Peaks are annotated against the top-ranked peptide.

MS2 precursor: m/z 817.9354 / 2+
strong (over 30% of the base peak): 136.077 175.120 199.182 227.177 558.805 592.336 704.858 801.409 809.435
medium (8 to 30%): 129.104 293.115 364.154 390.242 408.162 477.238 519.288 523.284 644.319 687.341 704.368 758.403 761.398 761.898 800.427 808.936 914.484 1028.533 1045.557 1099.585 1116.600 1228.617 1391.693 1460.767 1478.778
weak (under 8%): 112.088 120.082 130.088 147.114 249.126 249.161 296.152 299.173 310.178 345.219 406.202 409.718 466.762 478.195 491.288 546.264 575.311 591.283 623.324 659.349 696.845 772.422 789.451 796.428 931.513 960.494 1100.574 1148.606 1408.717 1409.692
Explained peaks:
| m/z | ion |
|---|---|
| 175.120 | y1 |
| 592.336 | y4 |
| 409.718 | y6++ |
| 931.513 | y7 |
| 1045.557 | y8 |
| 523.284 | y8++ |
| 1116.600 | y9 |
| 558.805 | y9++ |
| 623.324 | y10++ |
| 1408.717 | y11 |
| 704.858 | y11++ |
| 761.398 | y12++ |
| 227.177 | b2 |
| 390.242 | b3 |
| 519.288 | b4 |
| 704.368 | b6 |
| 1460.767 | b12 |
| 575.311 | y4-NH3 |
| 801.409 | y6-NH3 |
| 914.484 | y7-NH3 |
| 1028.533 | y8-NH3 |
| 1099.585 | y9-NH3 |
| 1228.617 | y10-NH3 |
| 1391.693 | y11-NH3 |
| 687.341 | b6-NH3 |
| 800.427 | b7-NH3 |
| 199.182 | a2 |
| 491.288 | a4 |
| 808.936 | prec-H2O++ |
| 809.435 | prec-NH3++ |
| 293.115 | internal-YE |
| 299.173 | internal-ANL |
| 364.154 | internal-YEA |
| 406.202 | internal-LYE |
| 477.238 | internal-LYEA |
| 478.195 | internal-YEAN |
| 644.319 | internal-PENFR |
| 112.088 | imm(R-NH3) |
| 120.082 | imm(F) |
| 136.077 | imm(Y) |
| 761.898 | y12++ isotope |
Best hit: LLYEANLPENFRR (99%)
Monoisotopic mass: 1633.8576 Da
Explained intensity: 84%
Cleavages seen: 9 of 12
Taxon: Homo sapiens
Neutral mass: 1633.856 Da
Order taken from the database: P8-E9, N10-R12

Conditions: Organism of origin: Homo sapiens. Proteolysis: trypsin. Ions fragmented via HCD.